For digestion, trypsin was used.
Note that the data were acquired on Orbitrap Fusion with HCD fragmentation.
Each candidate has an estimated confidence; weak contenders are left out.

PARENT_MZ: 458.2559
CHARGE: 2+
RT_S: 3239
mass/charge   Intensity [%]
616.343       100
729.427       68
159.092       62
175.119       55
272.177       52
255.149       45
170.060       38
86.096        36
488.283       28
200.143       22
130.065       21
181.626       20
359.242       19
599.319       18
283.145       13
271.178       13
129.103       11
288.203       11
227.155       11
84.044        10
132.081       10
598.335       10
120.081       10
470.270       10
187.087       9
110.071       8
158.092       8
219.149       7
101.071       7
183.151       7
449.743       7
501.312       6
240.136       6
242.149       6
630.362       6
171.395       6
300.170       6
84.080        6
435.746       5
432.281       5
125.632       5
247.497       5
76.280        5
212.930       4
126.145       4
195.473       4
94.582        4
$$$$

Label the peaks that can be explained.
immonium E-H2O 84.044; immonium L/I 86.096; immonium Q 101.071; y1-NH3 158.092; immonium W 159.092; y1 175.119; int. LQ 242.149; y2-NH3 271.178; a2 272.177; y2 288.203; b2 300.170; y3 359.242; precursor-NH3++ 449.743; y4-H2O 470.270; y4 488.283; y5-H2O 598.335; y5-NH3 599.319; y5 616.343; y6 729.427

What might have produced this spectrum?
WLQEALR
Match probability: 99%

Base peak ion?
Peak m/z 616.343 -> y5: the last 5 residues (QEALR), charge 1+.